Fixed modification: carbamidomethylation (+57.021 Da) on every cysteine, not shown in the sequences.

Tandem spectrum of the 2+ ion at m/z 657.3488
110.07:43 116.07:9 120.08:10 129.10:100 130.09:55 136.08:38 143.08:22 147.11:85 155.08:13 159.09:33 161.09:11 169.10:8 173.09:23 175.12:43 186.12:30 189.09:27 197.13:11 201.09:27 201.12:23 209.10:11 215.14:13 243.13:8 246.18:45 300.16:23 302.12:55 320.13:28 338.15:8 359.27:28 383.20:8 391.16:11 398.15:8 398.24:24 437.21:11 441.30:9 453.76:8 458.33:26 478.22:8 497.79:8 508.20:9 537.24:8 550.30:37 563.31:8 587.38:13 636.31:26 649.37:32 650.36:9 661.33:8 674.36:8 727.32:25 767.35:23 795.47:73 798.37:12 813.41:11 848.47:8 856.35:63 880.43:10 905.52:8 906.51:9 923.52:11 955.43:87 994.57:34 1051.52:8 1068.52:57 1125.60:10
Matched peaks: y1 +K (147.11); y2 +V (246.18); y3 +L (359.27); y4 +V (458.33); y5 +E (587.38); y7 +HA (795.47); y7++ (398.24); y8 +Q (923.52); y9 +A (994.57); y9++ (497.79); y10 +M (1125.60); y10++ (563.31); b2 +ST (189.09); b3 +M (320.13); b4 +A (391.16); b7 +QHA (727.32); b8 +E (856.35); b9 +V (955.43); b9++ (478.22); b10 +L (1068.52); y1-H2O (129.10); y1-NH3 (130.09); y8-H2O (905.52); y8-NH3 (906.51); y8-NH3++ (453.76); b3-H2O (302.12); a2 (161.09); internal AE-CO (173.09); internal AE (201.09); internal HA (209.10); internal AEV (300.16); internal HAE (338.15); internal HAEV (437.21); Imm-H (110.07)
Proposed peptide: STMAQHAEVLVK
Conf.: near certain
Modified residues: none; Precursor error: +1.6 ppm; Matched intensity: 68%; Protein's organism: Homo sapiens; Observed mass: 1312.683 Da

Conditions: This sample is of Homo sapiens origin. Fragmented by HCD.